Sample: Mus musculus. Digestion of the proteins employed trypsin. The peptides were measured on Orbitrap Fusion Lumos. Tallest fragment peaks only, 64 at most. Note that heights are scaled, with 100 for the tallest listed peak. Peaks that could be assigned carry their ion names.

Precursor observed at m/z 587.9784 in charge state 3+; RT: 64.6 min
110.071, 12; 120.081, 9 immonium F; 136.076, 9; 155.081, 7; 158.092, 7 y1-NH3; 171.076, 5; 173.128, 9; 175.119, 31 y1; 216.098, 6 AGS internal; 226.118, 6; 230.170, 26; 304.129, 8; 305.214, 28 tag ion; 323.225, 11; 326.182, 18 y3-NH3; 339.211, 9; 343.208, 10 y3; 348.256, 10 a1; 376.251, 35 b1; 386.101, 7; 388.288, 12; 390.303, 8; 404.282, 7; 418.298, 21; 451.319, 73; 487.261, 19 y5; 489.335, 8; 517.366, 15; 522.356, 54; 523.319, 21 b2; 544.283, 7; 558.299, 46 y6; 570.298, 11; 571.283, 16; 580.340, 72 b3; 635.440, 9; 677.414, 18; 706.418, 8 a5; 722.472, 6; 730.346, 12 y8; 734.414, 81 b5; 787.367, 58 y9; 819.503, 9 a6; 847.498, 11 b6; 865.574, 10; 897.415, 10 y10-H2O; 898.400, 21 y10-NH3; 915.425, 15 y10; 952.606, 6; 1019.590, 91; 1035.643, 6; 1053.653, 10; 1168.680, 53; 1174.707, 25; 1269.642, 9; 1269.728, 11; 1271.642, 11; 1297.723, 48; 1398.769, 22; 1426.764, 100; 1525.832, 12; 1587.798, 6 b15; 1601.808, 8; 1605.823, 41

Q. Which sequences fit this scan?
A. (+304.21)-AFGPGLQGGN(+0.98)AGSPAR 98%

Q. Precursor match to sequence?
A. The expected m/z is 587.9783, making the error +0.2 ppm.